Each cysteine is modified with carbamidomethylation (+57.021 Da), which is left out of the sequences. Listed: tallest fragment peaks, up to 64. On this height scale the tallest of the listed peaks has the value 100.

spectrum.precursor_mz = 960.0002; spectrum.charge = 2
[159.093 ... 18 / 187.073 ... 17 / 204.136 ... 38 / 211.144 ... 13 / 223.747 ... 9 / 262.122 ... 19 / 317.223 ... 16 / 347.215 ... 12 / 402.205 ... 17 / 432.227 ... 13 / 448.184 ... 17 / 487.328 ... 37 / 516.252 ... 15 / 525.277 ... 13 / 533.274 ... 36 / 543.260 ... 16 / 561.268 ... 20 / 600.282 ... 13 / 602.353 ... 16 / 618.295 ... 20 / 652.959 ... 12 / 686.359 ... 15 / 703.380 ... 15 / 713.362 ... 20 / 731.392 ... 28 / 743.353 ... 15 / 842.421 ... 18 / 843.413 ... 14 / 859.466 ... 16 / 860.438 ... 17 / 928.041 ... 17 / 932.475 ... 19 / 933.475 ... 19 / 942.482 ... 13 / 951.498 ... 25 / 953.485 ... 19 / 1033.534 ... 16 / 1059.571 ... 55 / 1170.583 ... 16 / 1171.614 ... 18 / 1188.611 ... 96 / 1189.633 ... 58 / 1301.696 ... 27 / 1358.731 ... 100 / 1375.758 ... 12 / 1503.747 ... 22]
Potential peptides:
1. GEFGGLGIEVTQEDGAIKV: 99%
Molecular formula: C84H135N21O30; Calculated mass: 1917.9684 Da; Intensity explained: 61%; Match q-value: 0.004; From protein: Carboxyl-terminal processing protease (SAMN05444581_10521, A0A1I3Y6W3); Residues: 102-120; Organism: Methylocapsa palsarum; Observed mass: 1917.986 Da
Labelled peaks: 187.073: b(2), 262.122: FGG internal, 448.184: b(5), 487.328: y(5), 533.274: a(6), 543.260: b(6)-H2O, 561.268: b(6), 600.282: b(7)-H2O, 602.353: y(6), 618.295: b(7), 713.362: b(8)-H2O, 731.392: y(7), 842.421: b(9)-H2O, 859.466: y(8), 860.438: b(9), 942.482: y(9)-H2O, 951.498: precursor-NH3^2, 1059.571: y(10), 1170.583: b(12)-H2O, 1171.614: y(11)-NH3, 1188.611: b(12), 1301.696: y(12), 1358.731: y(13)

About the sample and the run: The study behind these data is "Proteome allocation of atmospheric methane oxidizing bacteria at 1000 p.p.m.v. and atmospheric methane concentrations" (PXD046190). Species in the dataset: Methylocystis rosea SV97 and Methylocapsa palsarum. Sample conditions: strain: MG08; material: cells from filter culture. The peptides result from digestion with trypsin. The measurements used Orbitrap Exploris 480 as the mass spectrometer and HCD for fragmentation.